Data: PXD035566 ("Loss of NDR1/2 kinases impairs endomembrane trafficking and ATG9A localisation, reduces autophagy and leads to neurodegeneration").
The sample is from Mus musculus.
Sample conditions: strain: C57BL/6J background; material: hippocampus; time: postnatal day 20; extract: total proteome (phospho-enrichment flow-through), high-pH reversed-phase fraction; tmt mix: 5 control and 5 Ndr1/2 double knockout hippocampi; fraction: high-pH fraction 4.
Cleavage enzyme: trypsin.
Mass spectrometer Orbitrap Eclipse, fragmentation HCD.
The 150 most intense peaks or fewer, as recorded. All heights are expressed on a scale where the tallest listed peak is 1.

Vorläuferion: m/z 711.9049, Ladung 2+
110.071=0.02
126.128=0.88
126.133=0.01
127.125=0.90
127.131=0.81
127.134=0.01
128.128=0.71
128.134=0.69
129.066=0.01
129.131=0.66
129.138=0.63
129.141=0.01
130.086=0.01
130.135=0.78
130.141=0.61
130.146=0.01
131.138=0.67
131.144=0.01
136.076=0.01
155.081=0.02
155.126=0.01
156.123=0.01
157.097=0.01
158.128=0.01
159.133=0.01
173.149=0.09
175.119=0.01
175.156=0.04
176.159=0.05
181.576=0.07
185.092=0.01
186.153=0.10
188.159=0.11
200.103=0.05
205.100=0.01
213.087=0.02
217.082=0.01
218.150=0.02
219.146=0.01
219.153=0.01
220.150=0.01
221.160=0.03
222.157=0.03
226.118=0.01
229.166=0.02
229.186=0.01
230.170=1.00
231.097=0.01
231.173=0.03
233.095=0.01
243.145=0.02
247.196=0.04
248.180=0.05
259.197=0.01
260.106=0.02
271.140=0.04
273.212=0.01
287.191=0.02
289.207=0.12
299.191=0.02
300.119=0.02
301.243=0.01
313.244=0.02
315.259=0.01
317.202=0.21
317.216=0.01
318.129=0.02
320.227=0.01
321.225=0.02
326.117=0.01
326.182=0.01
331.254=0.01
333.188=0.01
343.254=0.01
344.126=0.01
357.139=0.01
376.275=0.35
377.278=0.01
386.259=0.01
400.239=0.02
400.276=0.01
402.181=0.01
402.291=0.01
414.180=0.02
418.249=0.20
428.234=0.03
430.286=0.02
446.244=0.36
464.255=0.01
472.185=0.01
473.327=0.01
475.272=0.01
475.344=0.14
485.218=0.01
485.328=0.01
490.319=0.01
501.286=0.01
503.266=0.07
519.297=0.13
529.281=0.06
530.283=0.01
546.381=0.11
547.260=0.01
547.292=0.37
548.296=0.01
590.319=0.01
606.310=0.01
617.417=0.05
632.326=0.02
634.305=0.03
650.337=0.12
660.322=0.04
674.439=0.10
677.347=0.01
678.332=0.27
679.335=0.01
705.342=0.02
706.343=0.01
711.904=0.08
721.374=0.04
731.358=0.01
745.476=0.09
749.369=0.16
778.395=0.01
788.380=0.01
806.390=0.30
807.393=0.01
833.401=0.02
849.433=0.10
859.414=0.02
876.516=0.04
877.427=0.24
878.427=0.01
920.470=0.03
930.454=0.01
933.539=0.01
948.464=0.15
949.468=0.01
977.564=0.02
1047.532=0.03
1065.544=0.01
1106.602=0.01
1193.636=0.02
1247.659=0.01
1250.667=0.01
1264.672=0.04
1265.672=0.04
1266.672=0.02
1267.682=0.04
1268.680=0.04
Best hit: [+229.1629]-SETMAGAAVK[+229.1629]
Probability correct: 99%
Mods: a TMT 6/10/11-plex tag on the N-terminus and a TMT 6/10/11-plex tag on K10
Molecular formula: C55[13C]8H109N13[15N]2O19S
Theoretical neutral mass: 1421.7954 Da
Precursor error: -0.1 ppm
Intensity explained: 88%
Cleavages seen: 9 of 9
Protein: NAD(P)H-hydrate epimerase (Naxe, Q8K4Z3)
Position in protein: 43-52
Taxon: Mus musculus
Specificity: one end was not made by the enzyme
Residues whose order the peaks leave open: none
Fragment ions: 376.275 y1, 475.344 y2, 546.381 y3, 617.417 y4, 674.439 y5, 745.476 y6, 876.516 y7, 977.564 y8, 1106.602 y9, 317.202 b1, 446.244 b2, 547.292 b3, 678.332 b4, 749.369 b5, 806.390 b6, 877.427 b7, 948.464 b8, 1047.532 b9, 428.234 b2-H2O, 529.281 b3-H2O, 660.322 b4-H2O, 731.358 b5-H2O, 788.380 b6-H2O, 859.414 b7-H2O, 930.454 b8-H2O, 289.207 a1, 418.249 a2, 519.297 a3, 650.337 a4, 721.374 a5, 778.395 a6, 849.433 a7, 920.470 a8, 711.904 precursor(2+), 129.066 internal AG, 200.103 internal AGA, 205.100 internal TM-CO, 213.087 internal ET-H2O, 231.097 internal ET, 233.095 internal TM, 260.106 internal MAG, 271.140 internal AGAA, 230.170 whole tag, 126.128 reporter ion, 126.133 reporter ion, 127.125 reporter ion, 127.131 reporter ion, 127.134 reporter ion, 128.128 reporter ion, 128.134 reporter ion, 129.131 reporter ion, 129.138 reporter ion, 129.141 reporter ion, 130.135 reporter ion, 130.141 reporter ion, 130.146 reporter ion, 131.138 reporter ion, 131.144 reporter ion, 231.173 whole tag M+1, 377.278 y1 M+1, 530.283 b3-H2O M+1, 548.296 b3 M+1, 679.335 b4 M+1, 807.393 b6 M+1, 878.427 b7 M+1, 949.468 b8 M+1